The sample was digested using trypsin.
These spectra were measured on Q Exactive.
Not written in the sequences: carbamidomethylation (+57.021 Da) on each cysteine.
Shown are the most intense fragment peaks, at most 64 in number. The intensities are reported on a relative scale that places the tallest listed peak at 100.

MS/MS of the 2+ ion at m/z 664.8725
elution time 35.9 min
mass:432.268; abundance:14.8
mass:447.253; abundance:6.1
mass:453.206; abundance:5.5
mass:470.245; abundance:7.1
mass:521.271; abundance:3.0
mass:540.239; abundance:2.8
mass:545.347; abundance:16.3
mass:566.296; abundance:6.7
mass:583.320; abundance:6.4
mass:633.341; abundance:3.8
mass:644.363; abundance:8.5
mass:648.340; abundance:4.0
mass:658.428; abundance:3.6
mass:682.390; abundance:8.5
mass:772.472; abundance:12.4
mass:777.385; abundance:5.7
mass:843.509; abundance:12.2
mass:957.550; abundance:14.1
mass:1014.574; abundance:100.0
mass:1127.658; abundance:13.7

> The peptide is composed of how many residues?
Residue count: 12.

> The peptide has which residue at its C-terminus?
Lysine, K.

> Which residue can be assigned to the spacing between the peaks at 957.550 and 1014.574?
The residue matching the gap of 57.024 is glycine (G), residue mass 57.021.

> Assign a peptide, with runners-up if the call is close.
NSIGNANILVWK [99%]

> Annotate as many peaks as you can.
540.239 b6-NH3
545.347 y4
658.428 y5
772.472 y6
843.509 y7
957.550 y8
1014.574 y9
1127.658 y10

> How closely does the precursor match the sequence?
Calculation gives m/z 664.8697, hence an error of +4.2 ppm.

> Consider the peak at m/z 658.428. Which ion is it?
Peak at m/z 658.428, assigned y5: the last 5 residues (ILVWK), charge 1+.

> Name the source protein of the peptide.
Uncharacterized protein At2g37660, chloroplastic (At2g37660, O80934), residues 216 to 227; number of other genes with the same peptide: 3.